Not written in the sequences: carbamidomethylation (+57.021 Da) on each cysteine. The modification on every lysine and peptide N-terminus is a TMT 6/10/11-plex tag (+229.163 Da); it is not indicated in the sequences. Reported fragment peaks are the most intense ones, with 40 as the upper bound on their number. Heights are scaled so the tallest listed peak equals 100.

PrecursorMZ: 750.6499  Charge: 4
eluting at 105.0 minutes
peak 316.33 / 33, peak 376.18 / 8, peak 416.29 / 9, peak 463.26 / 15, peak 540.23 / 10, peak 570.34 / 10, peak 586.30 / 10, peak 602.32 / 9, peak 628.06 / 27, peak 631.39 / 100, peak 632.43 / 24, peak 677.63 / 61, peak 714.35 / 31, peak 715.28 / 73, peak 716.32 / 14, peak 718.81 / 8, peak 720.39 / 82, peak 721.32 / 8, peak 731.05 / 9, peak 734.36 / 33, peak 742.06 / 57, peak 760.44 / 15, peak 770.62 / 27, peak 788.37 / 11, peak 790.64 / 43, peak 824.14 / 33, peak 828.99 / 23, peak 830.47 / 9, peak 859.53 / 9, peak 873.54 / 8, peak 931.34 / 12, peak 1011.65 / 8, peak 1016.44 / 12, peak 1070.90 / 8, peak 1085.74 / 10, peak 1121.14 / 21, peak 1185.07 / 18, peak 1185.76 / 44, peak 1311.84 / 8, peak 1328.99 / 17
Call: CPDLPAQQDVWDEKVEPASK, near certain
Modified residues: only the fixed ones
Chemical formula: C124[13C]12H214N29[15N]3O41S
Calculated monoisotopic mass: 2998.5679 Da
Precursor error: +0.9 ppm
Explained intensity: 55%
Bond coverage: 12 of 19
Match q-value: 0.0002
Protein: Narbonolide/10-deoxymethynolide synthase PikA1 (PAPYR_8948, A0ABQ8U9J5)
Organism: Paratrimastix pyriformis
Explained peaks:
631.39	y4
715.28	b4
677.63	b10^2
824.14	y10^2
316.33	y4^2
770.62	b11^2
628.06	b9^2
632.43	y4 isotope
1185.07	b16^2
463.26	y2
760.44	y5
716.32	b4 isotope
931.34	y12^2
1085.74	y15-18^2
570.34	b8^2
859.53	y6
602.32	b3
731.05	y9^2
873.54	y11^2
1070.90	b14^2
1011.65	b7
376.18	y1

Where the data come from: The sample was sourced from Paratrimastix pyriformis. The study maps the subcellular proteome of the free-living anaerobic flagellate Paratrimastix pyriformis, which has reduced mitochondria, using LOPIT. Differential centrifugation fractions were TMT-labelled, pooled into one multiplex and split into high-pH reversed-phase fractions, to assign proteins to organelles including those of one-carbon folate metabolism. The sample: material: cells; tmt channels: differential centrifugation subcellular fractions (LOPIT). Proteolysis: trypsin. MS2 spectra: CID, acquired on Orbitrap Fusion. Fragments were measured at unit resolution, so match them within 0.5 m/z.